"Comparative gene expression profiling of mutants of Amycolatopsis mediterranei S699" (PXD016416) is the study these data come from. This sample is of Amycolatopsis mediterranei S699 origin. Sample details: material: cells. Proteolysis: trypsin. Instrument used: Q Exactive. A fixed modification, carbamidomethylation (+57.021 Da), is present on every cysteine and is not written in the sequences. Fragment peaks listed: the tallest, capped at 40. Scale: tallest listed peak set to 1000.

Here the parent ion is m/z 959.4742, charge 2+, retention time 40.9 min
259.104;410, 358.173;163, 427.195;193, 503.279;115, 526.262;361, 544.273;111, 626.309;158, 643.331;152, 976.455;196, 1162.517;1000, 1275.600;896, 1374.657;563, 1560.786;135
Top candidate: SGNVSVVLGETEQDVQEK 0.90
Modified residues: none
Elemental formula: C79H132N22O33
Error: +0.6 ppm
Cleavages seen: 7 of 17
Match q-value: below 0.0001
Organism: Amycolatopsis mediterranei
Neutral mass: 1916.934 Da
Residues whose order the peaks leave open: S1-N3, S5-V6, G9-E10, T11-D14, V15-K18
What each peak is: 503.279 is y4; 976.455 is y8; 1162.517 is y10; 1275.600 is y11; 1374.657 is y12; 1560.786 is y14; 259.104 is b3; 358.173 is b4; 544.273 is b6; 643.331 is b7; 427.195 is b5-H2O; 526.262 is b6-H2O; 626.309 is b7-NH3